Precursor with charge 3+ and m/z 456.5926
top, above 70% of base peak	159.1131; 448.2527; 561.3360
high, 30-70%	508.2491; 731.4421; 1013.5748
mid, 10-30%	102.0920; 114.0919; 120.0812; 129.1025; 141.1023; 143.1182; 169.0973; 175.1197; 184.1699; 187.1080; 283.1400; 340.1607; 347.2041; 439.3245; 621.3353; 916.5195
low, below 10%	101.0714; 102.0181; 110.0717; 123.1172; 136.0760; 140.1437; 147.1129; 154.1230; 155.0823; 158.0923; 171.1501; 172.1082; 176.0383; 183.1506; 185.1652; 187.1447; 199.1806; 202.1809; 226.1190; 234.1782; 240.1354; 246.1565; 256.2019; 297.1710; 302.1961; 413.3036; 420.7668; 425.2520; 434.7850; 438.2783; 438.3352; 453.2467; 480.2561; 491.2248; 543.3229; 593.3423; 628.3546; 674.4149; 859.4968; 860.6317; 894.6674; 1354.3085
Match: SVPAPGQGILTTAR
Assignment confidence: 0.99
Not ruled out: none
Modifications: none | Chemical formula: C59H102N18O19 | Calculated monoisotopic mass: 1366.7569 Da | Error: -0.7 ppm | Residues whose order the peaks leave open: S1-V2, P3-A4
Fragment assignments: 159.11 [a2], 561.34 [y5], 448.25 [y4], 1013.57 [y10], 731.44 [y7], 508.25 [int(PAPGQG)], 283.14 [int(PGQ)], 916.52 [y9], 175.12 [y1], 347.20 [y3], 187.11 [b2], 169.10 [b2-H2O], 340.16 [int(PGQG)], 674.41 [y6], 226.12 [int(APG)], 543.32 [y5-H2O], 246.16 [y2], 101.07 [imm(Q)], 453.25 [int(PGQGI)], 859.50 [y8], 155.08 [int(PG)], 158.09 [y1-NH3]

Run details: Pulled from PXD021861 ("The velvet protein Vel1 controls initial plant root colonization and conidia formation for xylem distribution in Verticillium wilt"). Sample source (organism): Verticillium dahliae JR2. Recorded for this sample: strain: JR2; material: mycelium; medium: potato dextrose medium; time: 72 h growth; extract: GFP-Trap affinity pull-down. For digestion, trypsin was used. Tandem mass spectra were obtained on Q Exactive HF. Processing: isotope clusters collapsed and converted to charge 1; other peaks left as measured.